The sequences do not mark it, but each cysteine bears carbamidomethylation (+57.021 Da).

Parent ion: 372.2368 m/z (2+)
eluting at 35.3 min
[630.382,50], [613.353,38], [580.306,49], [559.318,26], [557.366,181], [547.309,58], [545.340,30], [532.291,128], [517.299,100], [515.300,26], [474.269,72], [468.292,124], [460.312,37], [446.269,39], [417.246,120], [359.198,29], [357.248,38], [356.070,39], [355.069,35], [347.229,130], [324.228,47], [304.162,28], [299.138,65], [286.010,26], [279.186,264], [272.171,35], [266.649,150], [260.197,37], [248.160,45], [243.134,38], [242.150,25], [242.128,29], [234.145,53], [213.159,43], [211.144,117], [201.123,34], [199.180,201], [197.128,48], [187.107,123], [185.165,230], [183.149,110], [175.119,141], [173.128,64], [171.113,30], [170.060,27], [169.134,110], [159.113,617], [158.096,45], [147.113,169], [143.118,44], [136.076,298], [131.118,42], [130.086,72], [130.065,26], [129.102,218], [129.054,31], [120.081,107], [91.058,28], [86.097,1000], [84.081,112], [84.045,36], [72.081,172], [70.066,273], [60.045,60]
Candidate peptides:
* LGAELIK	less likely, 30%
* IIADALK	less likely, 20%
* SVPILSK	less likely, 20%
* none of these	less likely, 30%
More than one peptide fits the precursor and some of the fragments.
Precursor neutral mass: 742.459 Da
Assigned peaks, assuming the first:
- y1, 147.113
- y2, 260.197
- y6, 630.382
- b2, 171.113
- b3, 242.150
- y1-H2O, 129.102
- y1-NH3, 130.086
- y6-NH3, 613.353
- a2, 143.118
- Imm-E-H2O, 84.045
- Imm-K-NH3, 84.081
- Imm-L/I, 86.097

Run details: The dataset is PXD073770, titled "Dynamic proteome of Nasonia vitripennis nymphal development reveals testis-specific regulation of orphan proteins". The sample material stems from Nasonia vitripennis. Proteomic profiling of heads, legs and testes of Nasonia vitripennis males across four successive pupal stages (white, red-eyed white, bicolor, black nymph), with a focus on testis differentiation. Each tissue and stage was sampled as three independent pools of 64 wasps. Proteins were cut into peptides with trypsin. Acquisition was done on Q Exactive HF.